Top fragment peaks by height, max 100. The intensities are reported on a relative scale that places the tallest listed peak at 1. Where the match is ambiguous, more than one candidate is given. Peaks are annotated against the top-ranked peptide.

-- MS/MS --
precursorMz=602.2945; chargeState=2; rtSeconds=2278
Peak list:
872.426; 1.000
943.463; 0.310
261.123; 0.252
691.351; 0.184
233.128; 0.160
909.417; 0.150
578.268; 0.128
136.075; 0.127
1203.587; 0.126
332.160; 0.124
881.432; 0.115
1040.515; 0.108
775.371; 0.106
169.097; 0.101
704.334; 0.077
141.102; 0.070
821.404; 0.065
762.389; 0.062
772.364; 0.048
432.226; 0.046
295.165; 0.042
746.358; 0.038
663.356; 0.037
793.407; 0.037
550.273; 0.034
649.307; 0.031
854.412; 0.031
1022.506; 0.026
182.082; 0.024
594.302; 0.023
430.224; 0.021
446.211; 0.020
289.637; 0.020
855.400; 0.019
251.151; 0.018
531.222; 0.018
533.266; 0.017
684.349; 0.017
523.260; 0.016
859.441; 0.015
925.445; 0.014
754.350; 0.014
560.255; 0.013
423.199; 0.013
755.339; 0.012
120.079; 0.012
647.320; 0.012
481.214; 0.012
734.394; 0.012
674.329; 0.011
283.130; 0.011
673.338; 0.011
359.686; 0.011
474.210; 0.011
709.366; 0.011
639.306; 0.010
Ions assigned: 136.075 is immonium Y, 141.102 is int PA-CO, 169.097 is int PA, 182.082 is y_1, 233.128 is a_2, 251.151 is int HL, 261.123 is b_2, 295.165 is y_2, 332.160 is b_3, 432.226 is y_3, 446.211 is b_9-H2O(2+), 533.266 is y_4, 578.268 is int PAGNTH, 647.320 is y_5, 704.334 is y_6, 754.350 is b_8-H2O, 755.339 is b_8-NH3, 772.364 is b_8, 775.371 is y_7, 854.412 is y_8-H2O, 855.400 is y_8-NH3, 872.426 is y_8, 881.432 is a_9, 909.417 is b_9, 925.445 is y_9-H2O, 943.463 is y_9, 1022.506 is b_10, 1040.515 is y_10
First choice: YPAPAGNTHLY, very strong, 99%
PTMs: none
Chemical formula: C56H78N14O16
Calculated mass: 1202.5720 Da
Matched intensity: 78%
Bonds covered: 10 of 10
Organism: Homo sapiens
Order not shown by the fragments: none

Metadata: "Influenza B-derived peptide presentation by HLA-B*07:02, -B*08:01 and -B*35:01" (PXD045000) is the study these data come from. The origin of the sample is Homo sapiens. Conditions of this sample: strain: C1R.B*35:01; material: B-lymphoblastoid cells; genotype: transfected with HLA-B*35:01; treatment: uninfected; extract: HLA class I peptides immunopurified with W6/32 antibody; fraction: pool 4. Protease treatment was omitted before the peptides were measured. Instrument of acquisition: Q Exactive.